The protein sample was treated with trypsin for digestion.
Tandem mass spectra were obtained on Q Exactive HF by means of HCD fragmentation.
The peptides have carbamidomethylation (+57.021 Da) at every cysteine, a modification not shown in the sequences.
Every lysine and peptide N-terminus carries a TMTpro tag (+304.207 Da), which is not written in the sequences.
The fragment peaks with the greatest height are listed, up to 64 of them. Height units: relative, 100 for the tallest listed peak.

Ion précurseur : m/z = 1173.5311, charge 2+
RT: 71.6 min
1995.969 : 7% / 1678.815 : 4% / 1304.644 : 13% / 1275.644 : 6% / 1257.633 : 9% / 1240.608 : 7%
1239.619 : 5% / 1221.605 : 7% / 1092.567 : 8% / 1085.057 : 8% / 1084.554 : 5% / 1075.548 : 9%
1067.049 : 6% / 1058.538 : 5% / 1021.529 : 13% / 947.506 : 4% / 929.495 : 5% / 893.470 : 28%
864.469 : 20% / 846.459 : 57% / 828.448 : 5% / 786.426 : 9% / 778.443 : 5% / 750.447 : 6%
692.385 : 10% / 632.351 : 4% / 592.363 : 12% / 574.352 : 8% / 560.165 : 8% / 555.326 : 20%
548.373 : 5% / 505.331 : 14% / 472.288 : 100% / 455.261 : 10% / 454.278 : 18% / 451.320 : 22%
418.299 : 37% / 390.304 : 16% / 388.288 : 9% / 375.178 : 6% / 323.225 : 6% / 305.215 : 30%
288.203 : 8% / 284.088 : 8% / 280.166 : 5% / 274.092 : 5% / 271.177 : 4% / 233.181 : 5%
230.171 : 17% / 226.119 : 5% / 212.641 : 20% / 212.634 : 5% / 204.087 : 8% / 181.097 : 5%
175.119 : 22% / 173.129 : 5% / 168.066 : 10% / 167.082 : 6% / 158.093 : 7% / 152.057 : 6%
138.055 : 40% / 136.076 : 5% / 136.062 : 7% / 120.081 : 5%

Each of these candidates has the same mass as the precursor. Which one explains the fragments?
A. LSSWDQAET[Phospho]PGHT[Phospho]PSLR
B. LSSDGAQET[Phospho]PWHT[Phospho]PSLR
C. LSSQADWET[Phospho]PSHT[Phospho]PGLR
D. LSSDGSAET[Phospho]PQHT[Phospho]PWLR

Best fit: A

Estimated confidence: almost certain
Fragment matches:
158.09: y1-NH3
175.12: y1
271.18: y2-NH3
288.20: y2
305.22: whole tag
390.30: a1
418.30: b1
454.28: y4-H2O
455.26: y4-NH3
472.29: y4
505.33: b2
555.33: y5-H3PO4
574.35: b3-H2O
592.36: b3
692.39: y6-H3PO4
750.45: a4
778.44: b4
846.46: y8-H3PO4
893.47: b5
1021.53: b6
1075.55: b7-NH3
1092.57: b7
1221.61: b8
1304.64: b9-H3PO4